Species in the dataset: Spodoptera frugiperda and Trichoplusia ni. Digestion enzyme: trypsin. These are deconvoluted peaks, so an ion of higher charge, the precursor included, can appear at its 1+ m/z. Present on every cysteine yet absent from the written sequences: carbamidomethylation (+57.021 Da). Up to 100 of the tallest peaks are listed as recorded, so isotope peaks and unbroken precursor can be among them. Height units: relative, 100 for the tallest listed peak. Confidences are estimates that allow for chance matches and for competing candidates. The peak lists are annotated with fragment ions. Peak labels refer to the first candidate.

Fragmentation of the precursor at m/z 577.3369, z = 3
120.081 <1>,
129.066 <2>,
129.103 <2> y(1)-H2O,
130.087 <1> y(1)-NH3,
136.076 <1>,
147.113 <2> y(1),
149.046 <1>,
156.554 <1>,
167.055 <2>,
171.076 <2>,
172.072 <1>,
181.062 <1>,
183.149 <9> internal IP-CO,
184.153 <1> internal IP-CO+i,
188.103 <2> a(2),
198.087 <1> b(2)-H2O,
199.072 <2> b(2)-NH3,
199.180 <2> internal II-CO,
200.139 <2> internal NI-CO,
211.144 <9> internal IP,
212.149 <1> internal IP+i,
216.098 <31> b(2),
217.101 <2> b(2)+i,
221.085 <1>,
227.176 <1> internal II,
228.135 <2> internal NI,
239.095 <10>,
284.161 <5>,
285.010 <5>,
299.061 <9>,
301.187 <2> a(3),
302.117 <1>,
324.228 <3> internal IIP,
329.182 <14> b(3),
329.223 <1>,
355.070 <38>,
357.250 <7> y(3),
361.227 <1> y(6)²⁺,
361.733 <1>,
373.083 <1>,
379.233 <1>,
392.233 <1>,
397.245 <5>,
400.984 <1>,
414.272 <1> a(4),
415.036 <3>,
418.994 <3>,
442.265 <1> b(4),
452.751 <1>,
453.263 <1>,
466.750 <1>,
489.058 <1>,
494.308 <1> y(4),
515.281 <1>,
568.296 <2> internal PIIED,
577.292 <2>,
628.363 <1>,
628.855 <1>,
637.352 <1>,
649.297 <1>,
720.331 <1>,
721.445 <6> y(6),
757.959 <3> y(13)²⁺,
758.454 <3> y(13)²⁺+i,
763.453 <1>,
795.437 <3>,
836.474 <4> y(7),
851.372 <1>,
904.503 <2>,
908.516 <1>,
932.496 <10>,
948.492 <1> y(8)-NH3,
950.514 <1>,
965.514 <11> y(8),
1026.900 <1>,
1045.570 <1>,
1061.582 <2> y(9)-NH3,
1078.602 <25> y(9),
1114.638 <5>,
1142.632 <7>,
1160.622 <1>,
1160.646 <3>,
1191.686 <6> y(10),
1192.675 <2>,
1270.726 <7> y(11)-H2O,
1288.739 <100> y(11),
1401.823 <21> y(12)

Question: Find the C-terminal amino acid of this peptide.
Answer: It is lysine (K).

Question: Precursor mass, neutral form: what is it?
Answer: The neutral mass is 1728.989 Da, from (m/z − 1.00728) × 3.

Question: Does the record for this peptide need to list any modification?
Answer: Negative.

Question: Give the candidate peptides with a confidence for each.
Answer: TNIIPIIEDARHPLK, probability 99%

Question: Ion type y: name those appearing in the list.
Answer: y1, y3, y4, y6, y7, y8, y9, y10, y11, y12 and y13.

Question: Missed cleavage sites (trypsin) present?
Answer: 1 left uncut: after R11.

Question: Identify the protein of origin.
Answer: rRNA 2'-O-methyltransferase fibrillarin (LOC118276839, A0A2H1V073, Spodoptera frugiperda), residues 208 to 222 (not unique: other genes encoding it, 1).